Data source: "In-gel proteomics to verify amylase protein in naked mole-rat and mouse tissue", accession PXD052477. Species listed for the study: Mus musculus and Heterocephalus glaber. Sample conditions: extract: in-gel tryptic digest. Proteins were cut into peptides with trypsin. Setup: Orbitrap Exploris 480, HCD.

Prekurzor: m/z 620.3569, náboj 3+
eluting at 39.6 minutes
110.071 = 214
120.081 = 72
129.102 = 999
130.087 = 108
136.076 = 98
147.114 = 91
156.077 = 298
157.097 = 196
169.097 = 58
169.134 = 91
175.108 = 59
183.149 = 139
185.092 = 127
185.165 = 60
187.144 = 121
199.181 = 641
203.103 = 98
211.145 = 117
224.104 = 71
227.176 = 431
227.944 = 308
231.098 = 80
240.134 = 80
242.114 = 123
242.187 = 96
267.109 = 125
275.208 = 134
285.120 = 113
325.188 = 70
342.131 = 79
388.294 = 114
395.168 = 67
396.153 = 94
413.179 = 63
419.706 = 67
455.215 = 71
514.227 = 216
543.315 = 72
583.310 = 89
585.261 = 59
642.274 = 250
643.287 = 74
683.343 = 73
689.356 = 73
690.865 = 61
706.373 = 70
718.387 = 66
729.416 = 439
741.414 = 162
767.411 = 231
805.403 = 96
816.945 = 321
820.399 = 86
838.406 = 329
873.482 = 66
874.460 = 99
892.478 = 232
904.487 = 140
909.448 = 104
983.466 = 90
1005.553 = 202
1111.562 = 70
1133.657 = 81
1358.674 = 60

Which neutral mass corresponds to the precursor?
1858.049 Da, where the mass equals 3 times (m/z − 1.00728).

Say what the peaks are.
147.114 [y1 +K] | 275.208 [y2 +K] | 388.294 [y3 +I] | 729.416 [y6 +PED] | 892.478 [y7 +Y] | 1005.553 [y8 +L] | 1133.657 [y9 +K] | 689.356 [y11++ +DE] | 767.411 [y13++ +GV] | 816.945 [y14++ +V] | 873.482 [y15++ +L] | 227.176 [b2 +LL] | 129.102 [y1-H2O] | 130.087 [y1-NH3] | 874.460 [y7-H2O] | 199.181 [a2] | 342.131 [int(PED)] | 455.215 [int(PEDI)] | 583.310 [int(PEDIK)] | 136.076 [immonium Y]

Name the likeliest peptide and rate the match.
LLVGVDEKLYPEDIKK
Estimated confidence: confident, 99%

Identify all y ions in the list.
y1, y2, y3, y6, y7, y8, y9, y11, y13, y14 and y15.

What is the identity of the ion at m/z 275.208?
Assignment for m/z 275.208: y2, i.e. the last 2 residues (KK), charge 1+.